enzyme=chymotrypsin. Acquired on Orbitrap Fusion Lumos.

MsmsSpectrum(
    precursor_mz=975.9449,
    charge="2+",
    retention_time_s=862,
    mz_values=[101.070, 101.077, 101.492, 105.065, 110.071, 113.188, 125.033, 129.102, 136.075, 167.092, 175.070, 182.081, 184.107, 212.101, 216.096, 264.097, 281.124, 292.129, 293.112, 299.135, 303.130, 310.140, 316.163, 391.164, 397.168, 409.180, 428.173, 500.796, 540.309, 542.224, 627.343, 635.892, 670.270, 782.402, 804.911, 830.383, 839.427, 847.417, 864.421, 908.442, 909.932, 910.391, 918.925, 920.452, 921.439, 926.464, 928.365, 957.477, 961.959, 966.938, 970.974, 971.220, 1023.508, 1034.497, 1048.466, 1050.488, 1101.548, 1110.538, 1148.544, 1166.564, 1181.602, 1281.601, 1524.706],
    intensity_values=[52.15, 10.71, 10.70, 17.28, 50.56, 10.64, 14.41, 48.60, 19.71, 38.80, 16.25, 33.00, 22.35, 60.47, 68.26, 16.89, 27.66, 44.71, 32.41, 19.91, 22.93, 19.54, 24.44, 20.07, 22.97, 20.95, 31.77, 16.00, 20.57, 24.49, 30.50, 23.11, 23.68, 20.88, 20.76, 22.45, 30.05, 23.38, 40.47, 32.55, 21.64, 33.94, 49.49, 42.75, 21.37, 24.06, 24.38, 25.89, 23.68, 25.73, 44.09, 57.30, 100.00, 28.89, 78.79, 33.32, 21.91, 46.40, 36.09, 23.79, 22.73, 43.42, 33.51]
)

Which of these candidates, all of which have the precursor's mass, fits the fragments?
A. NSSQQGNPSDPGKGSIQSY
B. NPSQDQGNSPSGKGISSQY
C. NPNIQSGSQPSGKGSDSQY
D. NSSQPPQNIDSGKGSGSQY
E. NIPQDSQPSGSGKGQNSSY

Answer: B
Matched fragment ions of the b and y series: 5 for A, 16 for B, 6 for C, 4 for D and 2 for E.

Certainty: very strong, 99%
Marked peaks: 1023.508 y10 | 216.096 int SQ | 212.101 b2 | 101.070 imm(Q) | 918.925 y18²⁺ | 1110.538 y11 | 292.129 y2-H2O | 1281.601 y13 | 910.391 y18-NH3²⁺ | 1524.706 y15 | 182.081 y1 | 908.442 y9-H2O | 293.112 y2-NH3 | 428.173 int PSQD | 839.427 y8 | 281.124 b3-H2O | 966.938 precursor-H2O²⁺ | 542.224 b5 | 928.365 b9 | 926.464 y9 | 670.270 b6 | 397.168 y3 | 303.130 int SSQ | 184.107 a2 | 909.932 y18-H2O²⁺ | 409.180 b4-H2O | 782.402 y7 | 540.309 int PSGKGI | 299.135 b3 | 136.075 imm(Y) | 310.140 y2 | 175.070 int SS